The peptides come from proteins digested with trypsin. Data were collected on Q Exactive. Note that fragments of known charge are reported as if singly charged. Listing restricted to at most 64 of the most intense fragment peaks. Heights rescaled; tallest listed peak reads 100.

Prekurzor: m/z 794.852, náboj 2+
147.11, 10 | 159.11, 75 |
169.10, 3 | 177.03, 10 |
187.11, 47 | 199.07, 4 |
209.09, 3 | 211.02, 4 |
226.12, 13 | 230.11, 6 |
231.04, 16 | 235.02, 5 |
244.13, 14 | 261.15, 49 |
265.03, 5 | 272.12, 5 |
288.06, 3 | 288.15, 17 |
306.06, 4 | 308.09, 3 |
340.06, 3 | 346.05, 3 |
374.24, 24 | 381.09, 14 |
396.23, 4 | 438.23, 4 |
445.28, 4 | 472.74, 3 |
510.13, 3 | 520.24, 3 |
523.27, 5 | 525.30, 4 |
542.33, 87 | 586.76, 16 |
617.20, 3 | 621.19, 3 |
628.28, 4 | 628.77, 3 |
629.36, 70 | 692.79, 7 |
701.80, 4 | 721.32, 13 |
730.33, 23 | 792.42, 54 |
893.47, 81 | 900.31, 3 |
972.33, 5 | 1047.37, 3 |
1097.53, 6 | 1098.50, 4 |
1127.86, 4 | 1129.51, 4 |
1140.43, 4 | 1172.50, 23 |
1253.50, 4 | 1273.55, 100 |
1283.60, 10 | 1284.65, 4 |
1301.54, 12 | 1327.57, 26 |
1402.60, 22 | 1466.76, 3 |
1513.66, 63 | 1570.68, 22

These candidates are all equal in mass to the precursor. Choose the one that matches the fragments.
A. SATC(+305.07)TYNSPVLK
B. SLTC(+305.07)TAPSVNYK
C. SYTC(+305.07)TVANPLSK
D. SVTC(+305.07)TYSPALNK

Option D: SVTC(+305.07)TYSPALNK. In terms of matched b and y ions, the counts are 1 for A, 1 for B, 2 for C and 14 for D.

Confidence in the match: 90%
Fragment ions: 147.11 y1, 159.11 a2, 169.10 b2-H2O, 187.11 b2, 244.13 y2-NH3, 261.15 y2, 288.15 b3, 374.24 y3, 438.23 y8-H2O++, 445.28 y4, 510.13 internal TC(+305.07), 525.30 y5-NH3, 542.33 y5, 629.36 y6, 692.79 y10-H2O++, 701.80 y10++, 792.42 y7, 893.47 y8, 1047.37 b7, 1301.54 y9, 1402.60 y10